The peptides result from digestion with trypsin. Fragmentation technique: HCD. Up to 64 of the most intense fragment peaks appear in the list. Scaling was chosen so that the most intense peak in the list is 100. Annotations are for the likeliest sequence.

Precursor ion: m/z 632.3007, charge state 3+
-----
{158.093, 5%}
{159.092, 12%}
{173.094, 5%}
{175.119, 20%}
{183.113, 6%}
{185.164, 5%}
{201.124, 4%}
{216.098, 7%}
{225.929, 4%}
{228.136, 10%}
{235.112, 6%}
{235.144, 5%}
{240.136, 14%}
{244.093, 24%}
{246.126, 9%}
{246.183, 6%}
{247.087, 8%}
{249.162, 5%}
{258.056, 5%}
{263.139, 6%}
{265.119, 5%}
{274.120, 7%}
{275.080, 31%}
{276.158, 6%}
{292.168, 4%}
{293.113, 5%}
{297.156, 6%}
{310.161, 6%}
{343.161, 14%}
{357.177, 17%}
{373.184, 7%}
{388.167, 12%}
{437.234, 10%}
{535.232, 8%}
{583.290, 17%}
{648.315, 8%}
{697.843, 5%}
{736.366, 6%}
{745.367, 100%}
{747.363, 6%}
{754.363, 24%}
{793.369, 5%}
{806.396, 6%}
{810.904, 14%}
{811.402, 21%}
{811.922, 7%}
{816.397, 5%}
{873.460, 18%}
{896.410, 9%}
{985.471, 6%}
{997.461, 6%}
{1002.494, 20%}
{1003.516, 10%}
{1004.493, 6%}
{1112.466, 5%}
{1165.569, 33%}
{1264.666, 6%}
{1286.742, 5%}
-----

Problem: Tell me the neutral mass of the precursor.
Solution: (m/z − 1.00728) × 3 = 1893.880 Da.

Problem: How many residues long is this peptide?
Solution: It contains 15 residues.

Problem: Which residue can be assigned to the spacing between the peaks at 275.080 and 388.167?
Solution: That is a gap of 113.087, so it matches leucine or isoleucine (L/I) (residue mass 113.084).

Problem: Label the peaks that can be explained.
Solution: 175.119 -> y1 +R; 535.232 -> y4 +NMD; 648.315 -> y5 +L; 745.367 -> y6 +P; 373.184 -> y6++; 873.460 -> y7 +K; 437.234 -> y7++; 1002.494 -> y8 +E; 1165.569 -> y9 +Y; 583.290 -> y9++; 754.363 -> y12++ +NEV; 810.904 -> y13++ +L; 275.080 -> b2 +NC[Carbamidomethyl]; 388.167 -> b3 +L; 158.093 -> y1-NH3; 985.471 -> y8-NH3; 258.056 -> b2-NH3; 247.087 -> a2; 216.098 -> internal NE-CO; 228.136 -> internal LN; 235.144 -> internal VY-CO; 244.093 -> internal NE; 246.126 -> internal C[Carbamidomethyl]L-CO; 263.139 -> internal VY; 265.119 -> internal YE-CO; 274.120 -> internal C[Carbamidomethyl]L; 293.113 -> internal YE; 343.161 -> internal NEV; 357.177 -> internal LNE; 811.402 -> y13++ M+1

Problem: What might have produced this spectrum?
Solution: NC[Carbamidomethyl]LNEVYEKPLNMDR
Conf.: 99%
Also possible: none

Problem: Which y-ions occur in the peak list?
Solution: y1, y4, y5, y6, y7, y8, y9, y12 and y13.

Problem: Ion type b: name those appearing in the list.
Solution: b2 and b3.